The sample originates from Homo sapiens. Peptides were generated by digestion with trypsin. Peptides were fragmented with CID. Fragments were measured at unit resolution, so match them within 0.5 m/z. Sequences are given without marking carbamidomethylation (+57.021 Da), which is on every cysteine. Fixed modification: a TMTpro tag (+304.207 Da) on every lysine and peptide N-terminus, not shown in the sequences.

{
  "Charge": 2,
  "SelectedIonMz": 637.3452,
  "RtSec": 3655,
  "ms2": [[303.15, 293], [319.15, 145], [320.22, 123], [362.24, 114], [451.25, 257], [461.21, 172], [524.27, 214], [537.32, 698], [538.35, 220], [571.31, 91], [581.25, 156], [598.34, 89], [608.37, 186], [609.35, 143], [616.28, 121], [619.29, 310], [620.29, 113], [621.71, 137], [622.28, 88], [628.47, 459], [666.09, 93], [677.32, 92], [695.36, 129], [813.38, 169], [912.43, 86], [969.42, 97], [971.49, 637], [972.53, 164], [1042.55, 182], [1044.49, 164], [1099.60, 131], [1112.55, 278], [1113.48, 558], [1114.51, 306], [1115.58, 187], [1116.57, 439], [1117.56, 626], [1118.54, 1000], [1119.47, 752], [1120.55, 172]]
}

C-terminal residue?
Arginine, i.e. R.

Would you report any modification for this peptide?
No modification to report.

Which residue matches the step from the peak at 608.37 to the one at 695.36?
Gap: 86.99 | Match: serine (S) | Residue mass: 87.03

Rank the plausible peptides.
* GVFSFEAGR (prob. 0.99)

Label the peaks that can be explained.
mz,ion
971.49,b6
628.47,parent-H2O 2+
303.15,y3
608.37,b3
1042.55,b7
461.21,b2
813.38,y7
972.53,b6 iso1
1099.60,b8
695.36,b4
362.24,b1
677.32,b4-H2O
912.43,y8